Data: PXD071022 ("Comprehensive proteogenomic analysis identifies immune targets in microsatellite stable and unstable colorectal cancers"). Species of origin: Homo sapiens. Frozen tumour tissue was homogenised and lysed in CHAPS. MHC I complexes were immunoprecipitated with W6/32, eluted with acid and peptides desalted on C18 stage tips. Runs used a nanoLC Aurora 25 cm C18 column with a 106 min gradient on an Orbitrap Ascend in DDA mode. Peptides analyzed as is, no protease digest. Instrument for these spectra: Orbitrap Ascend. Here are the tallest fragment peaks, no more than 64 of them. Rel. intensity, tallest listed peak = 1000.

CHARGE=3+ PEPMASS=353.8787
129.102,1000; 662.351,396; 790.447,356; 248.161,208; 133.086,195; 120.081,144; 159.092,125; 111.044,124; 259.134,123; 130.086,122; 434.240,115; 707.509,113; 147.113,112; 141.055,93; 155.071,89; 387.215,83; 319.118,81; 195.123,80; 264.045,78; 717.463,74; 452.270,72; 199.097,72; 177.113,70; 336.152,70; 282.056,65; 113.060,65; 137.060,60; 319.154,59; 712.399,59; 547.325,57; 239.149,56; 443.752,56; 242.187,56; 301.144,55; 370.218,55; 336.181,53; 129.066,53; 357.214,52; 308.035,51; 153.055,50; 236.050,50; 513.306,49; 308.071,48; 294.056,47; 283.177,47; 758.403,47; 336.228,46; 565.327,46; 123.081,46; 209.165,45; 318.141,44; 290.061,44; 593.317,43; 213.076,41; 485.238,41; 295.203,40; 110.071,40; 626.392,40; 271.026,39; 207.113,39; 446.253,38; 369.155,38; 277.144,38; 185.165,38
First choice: GVIKDIWTK [99%]
Formula: C50H82N12O13
Monoisotopic mass: 1058.6124 Da
Error: +1.7 ppm
Share of listed intensity explained: 49%
Cleavages seen: 7 of 8
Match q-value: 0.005
Order not shown by the fragments: G1-V2
Peak assignments:
ion	m/z
y1	147.113
y2	248.161
y3	434.240
y4	547.325
y5	662.351
y6	790.447
y7++	452.270
b5	513.306
b6	626.392
y1-NH3	130.086
y6-NH3++	387.215
y7-NH3++	443.752
a2	129.102
a3	242.187
int(IKD)	357.214
imm(W)	159.092